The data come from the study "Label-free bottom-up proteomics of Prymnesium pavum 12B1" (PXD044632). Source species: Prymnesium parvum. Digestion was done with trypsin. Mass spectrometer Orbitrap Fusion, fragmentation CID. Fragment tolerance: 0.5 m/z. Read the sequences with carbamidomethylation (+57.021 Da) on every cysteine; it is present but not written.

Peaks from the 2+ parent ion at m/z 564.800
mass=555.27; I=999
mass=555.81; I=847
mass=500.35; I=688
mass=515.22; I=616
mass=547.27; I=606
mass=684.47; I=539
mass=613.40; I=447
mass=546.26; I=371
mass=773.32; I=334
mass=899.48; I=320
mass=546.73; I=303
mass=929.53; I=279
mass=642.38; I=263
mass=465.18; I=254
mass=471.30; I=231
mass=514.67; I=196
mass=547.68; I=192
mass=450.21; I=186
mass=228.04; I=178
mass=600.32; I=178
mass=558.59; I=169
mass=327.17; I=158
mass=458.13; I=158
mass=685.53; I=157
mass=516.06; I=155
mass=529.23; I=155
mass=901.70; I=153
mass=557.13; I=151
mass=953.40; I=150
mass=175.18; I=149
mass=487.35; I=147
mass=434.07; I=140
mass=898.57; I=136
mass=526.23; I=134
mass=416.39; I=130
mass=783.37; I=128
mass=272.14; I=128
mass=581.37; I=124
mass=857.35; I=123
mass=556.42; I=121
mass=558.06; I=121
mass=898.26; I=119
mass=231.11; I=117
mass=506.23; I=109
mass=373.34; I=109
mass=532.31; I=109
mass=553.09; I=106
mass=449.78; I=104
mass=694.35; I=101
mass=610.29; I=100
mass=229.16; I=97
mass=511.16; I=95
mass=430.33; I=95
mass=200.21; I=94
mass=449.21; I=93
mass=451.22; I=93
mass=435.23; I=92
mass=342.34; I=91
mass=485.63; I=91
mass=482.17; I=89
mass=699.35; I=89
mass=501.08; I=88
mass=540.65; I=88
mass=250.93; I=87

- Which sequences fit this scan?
  EASAAVVAGTPR (confidence 90%)

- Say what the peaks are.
  175.18 y1, 272.14 y2, 373.34 y3, 430.33 y4 or b5, 500.35 y11²⁺, 501.08 y5, 511.16 b6-H2O, 529.23 b6, 555.81 p-H2O²⁺, 600.32 y6, 610.29 b7-H2O, 699.35 y7 or b8, 857.35 b10